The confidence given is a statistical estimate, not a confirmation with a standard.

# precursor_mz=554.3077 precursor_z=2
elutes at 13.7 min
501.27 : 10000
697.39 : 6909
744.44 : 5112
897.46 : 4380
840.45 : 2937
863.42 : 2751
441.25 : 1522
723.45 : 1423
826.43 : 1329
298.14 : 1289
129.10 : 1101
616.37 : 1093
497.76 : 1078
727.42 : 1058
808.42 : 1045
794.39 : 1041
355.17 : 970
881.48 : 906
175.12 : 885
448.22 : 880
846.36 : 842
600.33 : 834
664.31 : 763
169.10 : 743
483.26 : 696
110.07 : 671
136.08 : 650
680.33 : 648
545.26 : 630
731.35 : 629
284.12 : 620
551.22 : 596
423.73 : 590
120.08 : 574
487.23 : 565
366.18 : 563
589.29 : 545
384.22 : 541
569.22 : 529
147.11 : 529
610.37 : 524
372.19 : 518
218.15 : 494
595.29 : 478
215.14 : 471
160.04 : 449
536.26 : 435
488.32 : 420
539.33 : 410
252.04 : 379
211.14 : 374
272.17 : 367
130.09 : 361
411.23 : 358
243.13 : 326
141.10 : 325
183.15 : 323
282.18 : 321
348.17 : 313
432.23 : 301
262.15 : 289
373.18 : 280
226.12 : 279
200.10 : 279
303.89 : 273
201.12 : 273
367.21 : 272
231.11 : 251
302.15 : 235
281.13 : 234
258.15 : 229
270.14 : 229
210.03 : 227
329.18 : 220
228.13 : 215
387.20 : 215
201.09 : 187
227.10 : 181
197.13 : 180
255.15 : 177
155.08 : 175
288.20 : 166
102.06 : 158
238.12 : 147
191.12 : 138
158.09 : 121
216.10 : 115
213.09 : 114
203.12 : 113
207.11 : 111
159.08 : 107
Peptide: LPAEPVPGEAK
Chance of being right: 0.99
Formula: C50H82N12O16; Calculated monoisotopic mass: 1106.5972 Da; Precursor error: +3.3 ppm; Backbone bonds with an ion: 8 of 10; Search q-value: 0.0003; Neutral mass: 1106.601 Da; Order not fixed by the main ion series: P7-E9
Marked peaks: 147.11 y1 +K | 218.15 y2 +A | 501.27 y5 +PGE | 600.33 y6 +V | 697.39 y7 +P | 826.43 y8 +E | 897.46 y9 +A | 497.76 y10 2+ +P | 211.14 b2 +LP | 282.18 b3 +A | 411.23 b4 +E | 129.10 y1-H2O | 130.09 y1-NH3 | 201.12 y2-NH3 | 329.18 y3-H2O | 483.26 y5-H2O | 808.42 y8-H2O | 183.15 a2 | 284.12 int PGE | 298.14 int PAE | 102.06 imm E

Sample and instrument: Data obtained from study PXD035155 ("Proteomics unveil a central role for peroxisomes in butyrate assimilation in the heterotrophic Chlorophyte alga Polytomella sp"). The sample originates from Polytomella sp. SAG 198.80. Experimental condition: strain: SAG 198.80; material: cells; medium: HBP medium with butyrate (1 gC/L); time: exponential growth phase. Proteins were cut into peptides with trypsin. Note that the instrument was Q Exactive HF.